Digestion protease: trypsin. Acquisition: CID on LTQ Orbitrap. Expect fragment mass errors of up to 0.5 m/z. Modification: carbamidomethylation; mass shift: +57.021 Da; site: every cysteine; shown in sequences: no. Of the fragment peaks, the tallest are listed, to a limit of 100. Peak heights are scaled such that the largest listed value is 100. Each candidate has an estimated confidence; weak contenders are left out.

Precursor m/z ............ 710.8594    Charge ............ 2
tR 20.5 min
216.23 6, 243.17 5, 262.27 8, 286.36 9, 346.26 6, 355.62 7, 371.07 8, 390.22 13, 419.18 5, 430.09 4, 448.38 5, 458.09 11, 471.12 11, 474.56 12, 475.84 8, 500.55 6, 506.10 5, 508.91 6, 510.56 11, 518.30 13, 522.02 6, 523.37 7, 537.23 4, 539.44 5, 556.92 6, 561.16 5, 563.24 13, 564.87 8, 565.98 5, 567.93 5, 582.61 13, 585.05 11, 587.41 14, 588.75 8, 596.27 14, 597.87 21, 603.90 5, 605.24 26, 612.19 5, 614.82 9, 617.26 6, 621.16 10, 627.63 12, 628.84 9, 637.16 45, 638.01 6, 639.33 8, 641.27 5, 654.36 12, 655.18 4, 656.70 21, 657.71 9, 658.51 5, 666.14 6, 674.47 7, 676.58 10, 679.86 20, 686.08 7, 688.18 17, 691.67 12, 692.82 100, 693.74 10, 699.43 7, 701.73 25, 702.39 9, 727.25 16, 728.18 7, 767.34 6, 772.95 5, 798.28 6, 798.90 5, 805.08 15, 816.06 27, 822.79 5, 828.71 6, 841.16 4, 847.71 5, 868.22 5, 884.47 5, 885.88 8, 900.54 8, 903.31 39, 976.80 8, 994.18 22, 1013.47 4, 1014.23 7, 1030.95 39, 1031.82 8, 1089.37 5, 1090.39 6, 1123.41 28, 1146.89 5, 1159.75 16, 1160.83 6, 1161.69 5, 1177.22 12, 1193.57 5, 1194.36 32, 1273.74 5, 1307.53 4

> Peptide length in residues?
Number of residues: 13.

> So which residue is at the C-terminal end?
It is glutamate (E).

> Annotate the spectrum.
390.22 y3, 518.30 y4, 597.87 y11^2, 605.24 y5, 637.16 b12^2, 654.36 y12^2, 701.73 prec-H2O^2, 727.25 b7-H2O, 798.28 b8-H2O, 903.31 b9, 994.18 y9, 1013.47 b10-H2O, 1123.41 y10, 1194.36 y11, 1273.74 b12, 1307.53 y12

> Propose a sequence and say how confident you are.
ILAENGFASKQNE [near certain]

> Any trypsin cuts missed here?
n = 1; after K10.